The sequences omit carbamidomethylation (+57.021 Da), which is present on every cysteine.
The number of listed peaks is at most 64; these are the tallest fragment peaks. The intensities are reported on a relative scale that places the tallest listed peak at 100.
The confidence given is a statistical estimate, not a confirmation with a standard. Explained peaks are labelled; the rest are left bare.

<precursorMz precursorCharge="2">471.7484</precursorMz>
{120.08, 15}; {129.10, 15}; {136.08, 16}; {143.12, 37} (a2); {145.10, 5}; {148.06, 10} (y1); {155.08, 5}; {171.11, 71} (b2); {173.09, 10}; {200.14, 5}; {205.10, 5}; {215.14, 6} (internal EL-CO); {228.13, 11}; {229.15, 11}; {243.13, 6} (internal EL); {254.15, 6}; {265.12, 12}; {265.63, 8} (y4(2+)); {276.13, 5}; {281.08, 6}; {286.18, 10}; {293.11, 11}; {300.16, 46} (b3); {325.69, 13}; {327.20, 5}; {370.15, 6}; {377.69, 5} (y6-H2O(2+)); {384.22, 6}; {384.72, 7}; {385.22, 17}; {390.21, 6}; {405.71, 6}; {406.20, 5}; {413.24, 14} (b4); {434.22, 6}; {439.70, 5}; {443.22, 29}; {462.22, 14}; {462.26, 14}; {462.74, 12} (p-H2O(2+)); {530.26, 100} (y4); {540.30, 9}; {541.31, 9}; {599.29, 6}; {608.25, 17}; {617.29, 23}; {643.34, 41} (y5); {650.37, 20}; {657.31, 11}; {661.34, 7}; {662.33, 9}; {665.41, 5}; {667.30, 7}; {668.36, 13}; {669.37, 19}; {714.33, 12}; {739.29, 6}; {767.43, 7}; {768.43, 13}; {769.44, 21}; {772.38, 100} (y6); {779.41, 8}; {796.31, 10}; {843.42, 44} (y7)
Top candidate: VAELPREE
Assignment confidence: almost certain
Next best: nothing close
Precursor mass error: +0.5 ppm
Matched intensity: 49%
Observed mass: 941.482 Da
Order taken from the database: P5-E7

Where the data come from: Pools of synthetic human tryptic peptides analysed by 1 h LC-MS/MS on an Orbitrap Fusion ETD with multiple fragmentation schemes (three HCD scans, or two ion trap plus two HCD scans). Experimental condition: run type: standard. For these spectra the fragmentation method was HCD. No biological sample was used; the peptides were synthesised.